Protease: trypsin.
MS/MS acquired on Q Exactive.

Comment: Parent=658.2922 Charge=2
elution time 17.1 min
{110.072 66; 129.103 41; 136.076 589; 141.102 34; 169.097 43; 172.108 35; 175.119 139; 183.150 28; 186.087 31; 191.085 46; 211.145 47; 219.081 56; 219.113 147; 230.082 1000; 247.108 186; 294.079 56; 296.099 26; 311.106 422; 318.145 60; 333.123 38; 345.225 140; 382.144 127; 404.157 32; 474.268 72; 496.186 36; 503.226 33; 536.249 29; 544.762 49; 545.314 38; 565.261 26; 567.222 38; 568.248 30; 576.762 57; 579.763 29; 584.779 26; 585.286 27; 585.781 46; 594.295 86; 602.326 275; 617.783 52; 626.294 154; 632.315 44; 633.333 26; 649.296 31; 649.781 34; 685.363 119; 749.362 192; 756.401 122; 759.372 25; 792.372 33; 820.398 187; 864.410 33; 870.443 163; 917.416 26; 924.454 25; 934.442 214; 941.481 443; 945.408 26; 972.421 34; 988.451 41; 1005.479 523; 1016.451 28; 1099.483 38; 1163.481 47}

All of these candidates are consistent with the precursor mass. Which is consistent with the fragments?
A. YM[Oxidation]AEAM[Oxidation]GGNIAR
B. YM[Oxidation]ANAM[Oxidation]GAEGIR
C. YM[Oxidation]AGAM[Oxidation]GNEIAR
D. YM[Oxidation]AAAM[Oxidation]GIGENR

Final answer: B, YM[Oxidation]ANAM[Oxidation]GAEGIR. Number of matched b and y ions: 7 for A, 13 for B, 8 for C and 8 for D.

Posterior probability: 0.99
Assigned peaks: 136.076 is Y immonium | 175.119 is y1 | 186.087 is internal AN | 191.085 is internal M[Oxidation]A-28 | 219.081 is internal M[Oxidation]A | 247.108 is b2-64 | 311.106 is b2 | 318.145 is b3-64 | 333.123 is internal M[Oxidation]AN | 345.225 is y3 | 382.144 is b3 | 404.157 is internal M[Oxidation]ANA | 474.268 is y4 | 496.186 is b4 | 503.226 is b5-64 | 544.762 is y11-64^2 | 567.222 is b5 | 568.248 is y11-17^2 | 576.762 is y11^2 | 602.326 is y6 | 626.294 is precursor-64^2 | 649.781 is precursor-17^2 | 685.363 is y7-64 | 749.362 is y7 | 756.401 is y8-64 | 820.398 is y8 | 870.443 is y9-64 | 917.416 is y9-17 | 934.442 is y9 | 941.481 is y10-64 | 988.451 is y10-17 | 1005.479 is y10